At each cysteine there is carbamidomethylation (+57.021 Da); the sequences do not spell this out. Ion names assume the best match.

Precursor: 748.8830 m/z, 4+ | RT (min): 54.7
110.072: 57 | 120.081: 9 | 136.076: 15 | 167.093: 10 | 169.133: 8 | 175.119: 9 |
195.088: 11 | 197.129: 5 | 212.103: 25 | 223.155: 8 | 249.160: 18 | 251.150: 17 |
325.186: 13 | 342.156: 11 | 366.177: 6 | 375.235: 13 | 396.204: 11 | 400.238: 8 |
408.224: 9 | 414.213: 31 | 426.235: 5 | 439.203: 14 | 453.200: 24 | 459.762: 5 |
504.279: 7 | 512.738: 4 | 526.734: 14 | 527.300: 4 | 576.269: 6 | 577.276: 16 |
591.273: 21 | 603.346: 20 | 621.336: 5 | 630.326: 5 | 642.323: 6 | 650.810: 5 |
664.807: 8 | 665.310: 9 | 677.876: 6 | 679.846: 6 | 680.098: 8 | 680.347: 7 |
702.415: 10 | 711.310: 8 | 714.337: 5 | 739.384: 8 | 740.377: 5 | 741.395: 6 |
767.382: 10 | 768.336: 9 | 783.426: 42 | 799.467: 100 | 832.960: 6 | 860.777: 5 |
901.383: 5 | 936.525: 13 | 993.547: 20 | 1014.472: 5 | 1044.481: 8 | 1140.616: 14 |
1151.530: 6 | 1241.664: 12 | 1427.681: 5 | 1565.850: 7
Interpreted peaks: 175.119 y1 +R | 375.235 y3 +SL | 504.279 y4 +E | 603.346 y5 +V | 702.415 y6 +V | 799.467 y7 +P | 400.238 y7++ | 936.525 y8 +H | 993.547 y9 +G | 1140.616 y10 +F | 1241.664 y11 +T | 621.336 y11++ | 677.876 y12++ +I | 1565.850 y14 +PN | 783.426 y14++ | 832.960 y15++ +V | 679.846 y24++++ | 414.213 b3 +YLH | 527.300 b4 +L | 642.323 b5 +D | 741.395 b6 +V | 1044.481 b9 +MDG | 591.273 b10++ +H | 664.807 b11++ +F | 1427.681 b12 +V | 714.337 b12++ | 459.762 y8-H2O++ | 396.204 b3-H2O | 249.160 a2 | 167.093 internal GH-CO | 169.133 internal VP-CO | 195.088 internal GH | 197.129 internal VP | 212.103 internal PN | 223.155 internal LH-CO | 251.150 internal LH | 325.186 internal PNI | 342.156 internal GHF | 366.177 internal HLD | 426.235 internal PNIT | 630.326 internal PNITFG | 110.072 immonium H | 120.081 immonium F | 136.076 immonium Y | 665.310 b11++ isotope | 680.098 y24++++ isotope | 680.347 y24++++ 2nd isotope
Best hit: YLHLDVMDGHFVPNITFGHPVVESLR [99%]
PTMs: none | Formula: C138H206N36O37S | Monoisotopic mass: 2991.5065 Da | Error: -1.2 ppm

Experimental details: Taxon: Homo sapiens. Fragmentation: HCD.